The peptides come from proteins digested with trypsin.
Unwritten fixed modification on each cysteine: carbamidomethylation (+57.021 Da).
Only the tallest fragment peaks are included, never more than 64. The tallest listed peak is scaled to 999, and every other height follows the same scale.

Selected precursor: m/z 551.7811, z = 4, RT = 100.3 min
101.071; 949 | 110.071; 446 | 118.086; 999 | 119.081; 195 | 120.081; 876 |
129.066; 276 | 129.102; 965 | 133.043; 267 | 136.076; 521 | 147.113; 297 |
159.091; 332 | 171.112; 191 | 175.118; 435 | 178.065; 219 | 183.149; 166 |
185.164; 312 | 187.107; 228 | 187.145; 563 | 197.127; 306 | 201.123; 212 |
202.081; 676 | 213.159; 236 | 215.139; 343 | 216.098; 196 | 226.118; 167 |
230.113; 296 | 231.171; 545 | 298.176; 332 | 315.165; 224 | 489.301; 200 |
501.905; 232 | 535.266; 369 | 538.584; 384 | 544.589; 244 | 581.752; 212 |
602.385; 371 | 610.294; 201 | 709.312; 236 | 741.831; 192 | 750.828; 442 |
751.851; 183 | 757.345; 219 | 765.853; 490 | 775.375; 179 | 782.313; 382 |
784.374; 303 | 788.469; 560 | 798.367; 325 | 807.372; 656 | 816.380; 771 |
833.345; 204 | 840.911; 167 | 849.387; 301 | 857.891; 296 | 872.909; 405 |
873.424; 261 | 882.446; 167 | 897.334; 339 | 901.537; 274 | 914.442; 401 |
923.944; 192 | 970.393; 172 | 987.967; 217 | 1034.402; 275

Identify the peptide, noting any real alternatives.
TM(ox)DRFDDHKGPTITLTQIV
Confidence: confident

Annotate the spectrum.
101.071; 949 imm(Q) | 110.071; 446 imm(H) | 118.086; 999 y1 | 119.081; 195 ? | 120.081; 876 imm(F) |
129.066; 276 ? | 129.102; 965 ? | 133.043; 267 ? | 136.076; 521 ? | 147.113; 297 ? |
159.091; 332 ? | 171.112; 191 ? | 175.118; 435 ? | 178.065; 219 ? | 183.149; 166 ? |
185.164; 312 ? | 187.107; 228 ? | 187.145; 563 ? | 197.127; 306 ? | 201.123; 212 ? |
202.081; 676 ? | 213.159; 236 y2-H2O | 215.139; 343 ? | 216.098; 196 ? | 226.118; 167 ? |
230.113; 296 ? | 231.171; 545 y2 | 298.176; 332 ? | 315.165; 224 ? | 489.301; 200 ? |
501.905; 232 ? | 535.266; 369 ? | 538.584; 384 ? | 544.589; 244 b14^3+ | 581.752; 212 b9^2+ |
602.385; 371 ? | 610.294; 201 ? | 709.312; 236 b12^2+ | 741.831; 192 ? | 750.828; 442 ? |
751.851; 183 ? | 757.345; 219 b13-NH3^2+ | 765.853; 490 b13^2+ | 775.375; 179 ? | 782.313; 382 b6 |
784.374; 303 ? | 788.469; 560 ? | 798.367; 325 ? | 807.372; 656 b14-H2O^2+ | 816.380; 771 b14^2+ |
833.345; 204 b7-CH4SO | 840.911; 167 ? | 849.387; 301 ? | 857.891; 296 ? | 872.909; 405 b15^2+ |
873.424; 261 ? | 882.446; 167 ? | 897.334; 339 b7 | 901.537; 274 ? | 914.442; 401 b16-H2O^2+ |
923.944; 192 ? | 970.393; 172 ? | 987.967; 217 ? | 1034.402; 275 b8
Probable second peptide in the scan: SNIWLAAVTK (2+, m/z 551.82): y1 at 147.113, b2 at 202.081, b3 at 315.165, y5 at 489.301, y6 at 602.385, y7 at 788.469